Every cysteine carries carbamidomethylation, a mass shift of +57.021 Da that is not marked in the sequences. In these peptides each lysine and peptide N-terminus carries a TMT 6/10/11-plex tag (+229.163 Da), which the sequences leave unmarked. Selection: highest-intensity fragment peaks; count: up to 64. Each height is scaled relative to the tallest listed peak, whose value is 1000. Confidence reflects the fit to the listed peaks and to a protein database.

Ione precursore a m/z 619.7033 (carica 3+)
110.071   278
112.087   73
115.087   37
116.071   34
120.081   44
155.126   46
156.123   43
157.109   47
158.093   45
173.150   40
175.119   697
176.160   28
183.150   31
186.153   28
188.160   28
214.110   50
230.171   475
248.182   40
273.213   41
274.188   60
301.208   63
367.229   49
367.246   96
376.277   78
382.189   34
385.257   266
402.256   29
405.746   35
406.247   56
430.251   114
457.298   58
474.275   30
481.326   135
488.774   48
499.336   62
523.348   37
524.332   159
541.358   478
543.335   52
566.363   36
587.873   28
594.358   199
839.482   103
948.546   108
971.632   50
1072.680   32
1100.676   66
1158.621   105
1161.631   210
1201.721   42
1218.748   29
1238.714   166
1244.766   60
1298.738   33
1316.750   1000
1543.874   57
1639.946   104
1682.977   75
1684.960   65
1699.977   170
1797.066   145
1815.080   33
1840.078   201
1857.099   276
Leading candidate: AELAKETDPLRR [0.99]
PTMs: only the fixed ones
Molecular formula: C75[13C]8H143N21[15N]2O24
Calculated mass: 1856.0885 Da
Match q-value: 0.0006
Precursor neutral mass: 1856.088 Da
Stretches of unproven order: A4-K5, P9-R11
Labelled peaks:
1316.750 → b8
175.119 → y1
541.358 → y4
230.171 → cleaved tag
1857.099 → precursor
524.332 → y4-NH3
430.251 → b2
367.246 → int PLR
1682.977 → b11
112.087 → immonium R-NH3
1100.676 → b6
301.208 → b1
543.335 → b3
971.632 → b5
157.109 → y1-H2O
158.093 → y1-NH3
1201.721 → b7
273.213 → a1
523.348 → y4-H2O
1298.738 → b8-H2O
1072.680 → a6
402.256 → a2

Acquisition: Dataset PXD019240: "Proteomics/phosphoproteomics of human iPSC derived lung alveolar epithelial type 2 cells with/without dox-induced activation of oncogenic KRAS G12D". Species: Homo sapiens. Sample details: strain: iPSC line with NKX2-1 GFP and SFTPC tdTomato reporters; material: iPSC-derived alveolar epithelial type 2 cells; genotype: doxycycline-inducible KRAS G12D in AAVS1; extract: whole proteome; tmt mix: doxycycline vs vehicle. Proteolytic enzyme: trypsin. Instrument used: Q Exactive HF-X. Fragment peaks have been charge-reduced to 1+ wherever their charge could be determined.